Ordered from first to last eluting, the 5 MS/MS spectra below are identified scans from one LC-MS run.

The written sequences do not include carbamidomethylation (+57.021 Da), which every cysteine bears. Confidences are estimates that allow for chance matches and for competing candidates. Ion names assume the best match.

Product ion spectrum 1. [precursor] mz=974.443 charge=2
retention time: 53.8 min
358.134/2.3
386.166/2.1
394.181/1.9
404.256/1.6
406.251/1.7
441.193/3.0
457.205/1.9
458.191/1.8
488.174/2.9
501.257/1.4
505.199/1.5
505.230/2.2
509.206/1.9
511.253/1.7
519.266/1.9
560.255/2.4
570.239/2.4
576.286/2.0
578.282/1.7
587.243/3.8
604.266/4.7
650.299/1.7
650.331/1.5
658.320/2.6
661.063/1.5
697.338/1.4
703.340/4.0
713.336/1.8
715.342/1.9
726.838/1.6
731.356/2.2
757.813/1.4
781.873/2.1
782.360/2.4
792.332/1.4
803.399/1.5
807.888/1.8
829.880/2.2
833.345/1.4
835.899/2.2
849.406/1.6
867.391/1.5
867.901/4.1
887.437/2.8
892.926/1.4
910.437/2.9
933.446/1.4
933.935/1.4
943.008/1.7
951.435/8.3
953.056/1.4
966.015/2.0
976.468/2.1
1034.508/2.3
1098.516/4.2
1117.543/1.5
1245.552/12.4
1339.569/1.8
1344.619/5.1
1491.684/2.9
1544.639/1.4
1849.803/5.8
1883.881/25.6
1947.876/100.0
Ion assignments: y3 404.26; y8 951.44; y9 1098.52; y10 1245.55; y11 1344.62; y12 1491.68; y13++ 781.87; y15++ 867.39; b4 386.17; b5 457.21; b6 604.27; b7 703.34; b14 1544.64; y4-H2O 501.26; y6-CH4SO 731.36; y8-H2O 933.45; y9-CH4SO 1034.51; y14-H2O++ 829.88; b6-NH3 587.24; b8-NH3 833.35; parent 1947.88; internal DGNA 358.13; internal FVM[Oxidation] 394.18
Candidate: VDGNAFVM[Oxidation]FGVM[Oxidation]EDEKK
Estimated probability: 0.99
Chemical formula: C84H130N20O29S2; Share of listed intensity explained: 61%; Stretches of unproven order: V1-D2, G3-N4, G10-D14, E15-K17

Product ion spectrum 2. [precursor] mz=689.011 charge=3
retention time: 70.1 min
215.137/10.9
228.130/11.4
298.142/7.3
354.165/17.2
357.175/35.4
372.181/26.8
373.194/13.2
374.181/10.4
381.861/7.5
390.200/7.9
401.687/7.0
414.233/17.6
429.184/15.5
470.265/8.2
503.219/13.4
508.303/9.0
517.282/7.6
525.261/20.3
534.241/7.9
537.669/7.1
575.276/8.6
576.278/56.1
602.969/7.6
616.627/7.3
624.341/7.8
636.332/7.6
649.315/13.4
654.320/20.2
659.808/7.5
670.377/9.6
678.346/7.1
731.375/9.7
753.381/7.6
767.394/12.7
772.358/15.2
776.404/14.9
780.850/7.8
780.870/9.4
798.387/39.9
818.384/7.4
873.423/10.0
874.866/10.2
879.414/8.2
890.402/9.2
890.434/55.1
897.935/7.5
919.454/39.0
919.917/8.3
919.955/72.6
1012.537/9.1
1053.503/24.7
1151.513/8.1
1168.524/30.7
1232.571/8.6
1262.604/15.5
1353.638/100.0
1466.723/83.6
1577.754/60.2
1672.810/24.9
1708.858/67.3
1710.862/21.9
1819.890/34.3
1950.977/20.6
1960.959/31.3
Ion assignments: y3 390.20; y4 576.28; y7 890.43; y8 1053.50; y9 1168.52; y11 1353.64; y12 1466.72; y13++ 798.39; y14 1708.86; y15++ 919.45; y16 1950.98; b2 228.13; b3 357.18; b4 470.27; b9 1012.54; y3-H2O 372.18; y6-NH3 772.36; y7-NH3 873.42; y9-NH3 1151.51; y13-H2O 1577.75; y15-H2O 1819.89; internal LGKD 414.23; internal NWQ 429.18; y15++ isotope 919.96
Candidate: NLELELGKDYTVNWQDK
Estimated probability: 0.99
Chemical formula: C92H141N23O31; Share of listed intensity explained: 65%; Stretches of unproven order: G7-K8, T11-N13, Q15-K17

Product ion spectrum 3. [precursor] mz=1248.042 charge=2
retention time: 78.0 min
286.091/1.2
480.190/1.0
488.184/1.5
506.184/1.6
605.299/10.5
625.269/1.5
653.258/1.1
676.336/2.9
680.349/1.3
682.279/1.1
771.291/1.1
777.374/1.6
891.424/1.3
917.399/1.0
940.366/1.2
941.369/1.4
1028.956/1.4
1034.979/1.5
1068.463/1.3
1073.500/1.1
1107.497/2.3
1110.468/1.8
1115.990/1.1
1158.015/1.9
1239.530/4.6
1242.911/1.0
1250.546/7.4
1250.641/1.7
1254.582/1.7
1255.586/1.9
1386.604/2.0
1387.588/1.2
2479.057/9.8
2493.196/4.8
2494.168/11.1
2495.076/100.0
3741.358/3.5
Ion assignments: y6 605.30; y7 676.34; y8 777.37; y9 891.42; y11 1107.50; y12 1254.58; y21++ 1073.50; b5 506.18; b6 653.26; b9 940.37; b11 1110.47; b5-H2O 488.18; parent-NH3++ 1239.53; parent 2495.08; b9 isotope 941.37; y12 isotope 1255.59
Candidate: DSM[Oxidation]GVFTDAGLMFESNTAGGTNTR
Estimated probability: 0.90
Chemical formula: C102H159N29O40S2; Share of listed intensity explained: 70%; Stretches of unproven order: D1-M3, G4-V5, T7-A9, G10-L11, E14-S15, G19-R24

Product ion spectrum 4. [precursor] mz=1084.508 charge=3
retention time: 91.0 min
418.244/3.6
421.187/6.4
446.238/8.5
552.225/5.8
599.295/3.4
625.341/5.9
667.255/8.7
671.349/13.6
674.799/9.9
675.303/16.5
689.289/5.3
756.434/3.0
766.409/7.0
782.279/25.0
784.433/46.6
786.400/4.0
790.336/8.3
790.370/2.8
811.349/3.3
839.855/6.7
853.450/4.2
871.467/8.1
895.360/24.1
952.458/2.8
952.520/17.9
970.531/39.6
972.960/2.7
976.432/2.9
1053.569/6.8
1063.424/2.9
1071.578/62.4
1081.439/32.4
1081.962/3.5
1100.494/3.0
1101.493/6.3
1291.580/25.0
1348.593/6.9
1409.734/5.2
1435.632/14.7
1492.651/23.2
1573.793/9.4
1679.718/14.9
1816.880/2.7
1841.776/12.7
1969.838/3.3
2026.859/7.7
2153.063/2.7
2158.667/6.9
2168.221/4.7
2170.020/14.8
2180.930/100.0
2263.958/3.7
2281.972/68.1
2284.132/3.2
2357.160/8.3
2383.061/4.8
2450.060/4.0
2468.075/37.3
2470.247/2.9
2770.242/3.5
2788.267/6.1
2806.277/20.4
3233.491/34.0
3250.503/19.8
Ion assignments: y3 421.19; y4 552.23; y5 667.26; y6 782.28; y7 895.36; y8 1081.44; y10 1291.58; y11 1348.59; y11++ 674.80; y12 1435.63; y13 1492.65; y14++ 811.35; y15++ 839.86; y16 1841.78; y17 1969.84; y18 2026.86; y20 2180.93; y21 2281.97; y23 2468.08; y27 2806.28; b4 446.24; b7 671.35; b8 784.43; b9 871.47; b10 970.53; b11 1071.58; b16 1573.79; b19 1816.88; b24 2357.16; b25 2470.25; y8-H2O 1063.42; y20-H2O++ 1081.96; y21-H2O 2263.96; y23-H2O 2450.06; y27-H2O 2788.27; b9-H2O 853.45; b10-H2O 952.52; b11-H2O 1053.57; b23-H2O 2153.06; a4 418.24; a8 756.43
Candidate: QLGFPGAISVTPGGQYGEGSGPIWLDDMNCK
Estimated probability: 0.95
Competing matches: LQGFPGAISVTPGGQYGEGSGPIWLDDMNCK (0.05)
The peaks leave doubt about the order of one residue pair.
Chemical formula: C143H215N37O46S2; Share of listed intensity explained: 79%; Stretches of unproven order: Q1-F4, P5-A7, P12-G13, P22-I23, N29-K31

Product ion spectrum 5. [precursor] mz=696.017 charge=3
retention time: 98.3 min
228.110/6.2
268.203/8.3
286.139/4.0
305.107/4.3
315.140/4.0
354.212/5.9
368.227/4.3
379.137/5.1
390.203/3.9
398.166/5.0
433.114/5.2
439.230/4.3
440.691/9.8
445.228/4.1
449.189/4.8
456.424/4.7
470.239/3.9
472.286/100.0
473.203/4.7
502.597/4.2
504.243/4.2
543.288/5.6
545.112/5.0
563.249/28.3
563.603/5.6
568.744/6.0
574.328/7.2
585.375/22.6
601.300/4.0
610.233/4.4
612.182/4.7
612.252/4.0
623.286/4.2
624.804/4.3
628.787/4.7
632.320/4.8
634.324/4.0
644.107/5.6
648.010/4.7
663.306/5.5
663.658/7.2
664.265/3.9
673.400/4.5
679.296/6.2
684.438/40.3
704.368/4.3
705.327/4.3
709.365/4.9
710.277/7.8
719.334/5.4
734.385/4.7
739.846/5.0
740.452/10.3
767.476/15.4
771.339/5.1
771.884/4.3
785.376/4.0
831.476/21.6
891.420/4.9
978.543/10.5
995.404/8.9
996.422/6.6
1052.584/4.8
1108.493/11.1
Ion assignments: y4 472.29; y5 585.38; y6 684.44; y7 831.48; y8 978.54; y16+++ 634.32; b5 563.25; b6 710.28; b9 995.40; b10 1108.49; y7-CH4SO 767.48; b3-H2O 315.14; internal LGD 286.14
Candidate: NAFTEM[Oxidation]LGDLFM[Oxidation]VIPSIR
Estimated probability: 0.90
Chemical formula: C93H148N22O28S2; Share of listed intensity explained: 51%; Protein match: Carboxylic ester hydrolase (LOC109063686, A0A9Q9Z3D4); Stretches of unproven order: N1-A2, F3-E5, L7-D9, P15-R18

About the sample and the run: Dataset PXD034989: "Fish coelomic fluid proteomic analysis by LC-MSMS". Proteins were digested with trypsin. Instrument used: timsTOF Pro.